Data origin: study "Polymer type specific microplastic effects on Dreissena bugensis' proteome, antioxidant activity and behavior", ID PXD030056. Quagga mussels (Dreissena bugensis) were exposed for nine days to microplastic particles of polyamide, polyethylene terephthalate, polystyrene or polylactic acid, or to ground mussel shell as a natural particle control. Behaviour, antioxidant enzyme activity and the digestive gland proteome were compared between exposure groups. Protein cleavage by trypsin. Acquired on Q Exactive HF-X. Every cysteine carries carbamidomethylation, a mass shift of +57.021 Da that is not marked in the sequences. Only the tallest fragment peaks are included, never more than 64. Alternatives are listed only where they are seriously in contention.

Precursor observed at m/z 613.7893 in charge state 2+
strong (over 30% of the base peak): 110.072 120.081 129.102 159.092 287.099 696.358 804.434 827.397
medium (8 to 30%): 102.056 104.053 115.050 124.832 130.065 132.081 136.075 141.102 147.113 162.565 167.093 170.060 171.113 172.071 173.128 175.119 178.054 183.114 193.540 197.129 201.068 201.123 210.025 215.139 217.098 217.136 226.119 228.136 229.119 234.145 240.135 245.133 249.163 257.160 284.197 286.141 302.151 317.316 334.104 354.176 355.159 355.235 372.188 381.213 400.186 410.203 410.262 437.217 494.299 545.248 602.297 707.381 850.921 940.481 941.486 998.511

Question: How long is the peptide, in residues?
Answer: 12 residues in total.

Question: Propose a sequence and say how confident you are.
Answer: GGGDLMSDLFSK
Est. probability: 99%

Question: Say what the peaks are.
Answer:
* 104.053 = M immonium
* 115.050 = b2
* 120.081 = F immonium
* 129.102 = y1-H2O
* 147.113 = y1
* 172.071 = b3
* 234.145 = y2
* 286.141 = int. GDL
* 287.099 = b4
* 334.104 = int. MSD
* 372.188 = a5
* 381.213 = y3
* 400.186 = b5
* 494.299 = y4
* 696.358 = y6
* 827.397 = y7
* 940.481 = y8